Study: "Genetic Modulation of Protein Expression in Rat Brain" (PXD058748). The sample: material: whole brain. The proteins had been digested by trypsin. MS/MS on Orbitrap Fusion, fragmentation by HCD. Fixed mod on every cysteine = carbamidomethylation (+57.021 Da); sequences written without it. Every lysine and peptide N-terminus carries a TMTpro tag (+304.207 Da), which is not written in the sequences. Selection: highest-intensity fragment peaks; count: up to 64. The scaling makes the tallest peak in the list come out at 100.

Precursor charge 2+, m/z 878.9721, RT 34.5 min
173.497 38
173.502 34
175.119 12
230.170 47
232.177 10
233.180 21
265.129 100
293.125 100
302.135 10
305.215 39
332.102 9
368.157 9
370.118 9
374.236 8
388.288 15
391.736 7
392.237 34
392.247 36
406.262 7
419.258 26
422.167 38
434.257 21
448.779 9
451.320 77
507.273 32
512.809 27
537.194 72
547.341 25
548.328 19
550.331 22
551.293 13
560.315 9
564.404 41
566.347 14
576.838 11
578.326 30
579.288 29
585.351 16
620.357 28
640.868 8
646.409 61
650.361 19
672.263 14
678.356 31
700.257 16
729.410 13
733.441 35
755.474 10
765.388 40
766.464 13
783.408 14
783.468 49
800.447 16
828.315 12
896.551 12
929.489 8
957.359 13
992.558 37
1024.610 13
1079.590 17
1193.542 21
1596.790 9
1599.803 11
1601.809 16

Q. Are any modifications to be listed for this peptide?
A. None to report.

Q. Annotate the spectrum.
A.
y1 +K: 451.320
y2 +I: 564.404
y4 +SD: 766.464
y6 +PE: 992.558
y7 +S: 1079.590
b1 +N: 419.258
b2 +C: 579.288
b3 +V: 678.356
b4 +S: 765.388
b8: 1193.542
a2: 551.293
a3: 650.361
tag ion: 305.215

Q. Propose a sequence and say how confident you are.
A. NCVSPESDIK 99%

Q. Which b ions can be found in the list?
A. b1, b2, b3, b4 and b8.

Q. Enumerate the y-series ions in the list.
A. y1, y2, y4, y6 and y7.

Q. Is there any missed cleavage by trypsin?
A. No missed sites.

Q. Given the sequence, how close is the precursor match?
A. Since the calculated m/z is 878.9734, the error works out to -1.5 ppm.